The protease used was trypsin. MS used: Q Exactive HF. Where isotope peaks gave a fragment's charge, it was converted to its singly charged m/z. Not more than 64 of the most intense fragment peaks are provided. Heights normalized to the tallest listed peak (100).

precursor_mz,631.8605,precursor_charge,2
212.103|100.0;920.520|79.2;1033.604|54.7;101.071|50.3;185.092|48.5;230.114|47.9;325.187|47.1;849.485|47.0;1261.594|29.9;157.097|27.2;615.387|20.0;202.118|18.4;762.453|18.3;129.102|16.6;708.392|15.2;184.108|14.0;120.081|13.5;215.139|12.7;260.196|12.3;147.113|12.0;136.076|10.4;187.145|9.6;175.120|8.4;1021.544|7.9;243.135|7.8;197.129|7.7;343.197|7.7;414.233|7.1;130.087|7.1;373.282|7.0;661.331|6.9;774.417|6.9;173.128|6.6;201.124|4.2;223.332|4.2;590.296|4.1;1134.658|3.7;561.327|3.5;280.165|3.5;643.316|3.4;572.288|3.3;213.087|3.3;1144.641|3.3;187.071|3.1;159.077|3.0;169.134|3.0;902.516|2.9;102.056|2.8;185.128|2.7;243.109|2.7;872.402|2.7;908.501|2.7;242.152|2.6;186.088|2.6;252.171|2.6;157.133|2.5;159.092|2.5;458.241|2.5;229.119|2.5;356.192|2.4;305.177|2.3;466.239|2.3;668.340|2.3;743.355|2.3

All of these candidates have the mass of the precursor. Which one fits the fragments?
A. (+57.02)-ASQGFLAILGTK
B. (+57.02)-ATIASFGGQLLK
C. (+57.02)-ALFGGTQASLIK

Select B ((+57.02)-ATIASFGGQLLK). b and y ions that find a matching peak: 4 for A, 12 for B and 5 for C.

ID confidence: probable
Assigned peaks:
  147.113 y(1)
  260.196 y(2)
  373.282 y(3)
  615.387 y(6)
  762.453 y(7)
  849.485 y(8)
  920.520 y(9)
  1033.604 y(10)
  1134.658 y(11)
  230.114 b(2)
  343.197 b(3)
  414.233 b(4)
  129.102 y(1)-H2O
  130.087 y(1)-NH3
  902.516 y(9)-H2O
  212.103 b(2)-H2O
  325.187 b(3)-H2O
  101.071 a(1)
  202.118 a(2)
  157.133 internal-IA-CO
  159.077 internal-AS
  185.128 internal-IA
  186.088 internal-GQ
  187.145 internal-TI-CO
  197.129 internal-TI-H2O
  215.139 internal-TI
  242.152 internal-QL
  243.109 internal-GGQ
  356.192 internal-GGQL
  120.081 F immonium